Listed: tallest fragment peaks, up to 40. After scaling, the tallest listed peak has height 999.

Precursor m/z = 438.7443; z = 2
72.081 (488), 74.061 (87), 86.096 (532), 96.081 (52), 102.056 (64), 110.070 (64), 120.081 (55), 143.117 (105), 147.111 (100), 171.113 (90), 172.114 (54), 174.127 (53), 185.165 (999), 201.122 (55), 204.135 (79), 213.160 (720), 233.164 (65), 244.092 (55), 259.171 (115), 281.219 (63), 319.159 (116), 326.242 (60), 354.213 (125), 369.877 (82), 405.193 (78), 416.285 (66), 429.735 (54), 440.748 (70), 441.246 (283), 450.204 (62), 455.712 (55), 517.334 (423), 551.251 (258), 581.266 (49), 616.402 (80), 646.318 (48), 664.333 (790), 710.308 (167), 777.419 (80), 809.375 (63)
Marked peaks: V immonium at 72.08 | T immonium at 74.06 | L/I immonium at 86.10 | y1+ at 147.11 | a2+ at 185.17 | y2+ at 204.14 | b2+ at 213.16 | y3+ at 319.16 | b3+ at 326.24 | precursor-H2O++ at 429.74 | y4+ at 450.20 | y5+ at 551.25 | y6-H2O+ at 646.32 | y6+ at 664.33 | y7+ at 777.42
First choice: VIITMN(deam)GK
Posterior probability: 0.98
Lower-ranked matches: -
Mass error: -5.2 ppm
Intensity explained: 65%
Backbone bonds with an ion: 7 of 7
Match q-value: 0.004
Source protein: Cyanate hydratase (cynS, G4SVJ5)
Location: 145-152
Organism: Methylotuvimicrobium alcaliphilum
Measured neutral mass: 875.474 Da

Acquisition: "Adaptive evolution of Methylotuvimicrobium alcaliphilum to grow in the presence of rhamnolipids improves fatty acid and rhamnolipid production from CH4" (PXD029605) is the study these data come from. Biological source: Methylotuvimicrobium alcaliphilum 20Z. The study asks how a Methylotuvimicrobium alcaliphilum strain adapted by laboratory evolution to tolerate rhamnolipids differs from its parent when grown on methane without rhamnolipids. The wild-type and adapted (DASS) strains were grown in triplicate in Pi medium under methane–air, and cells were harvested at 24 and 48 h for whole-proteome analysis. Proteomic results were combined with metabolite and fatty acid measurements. Sample conditions: material: cells; medium: Pi medium with methane. Protease: trypsin. MS instrument: 6550 iFunnel Q-TOF LC/MS.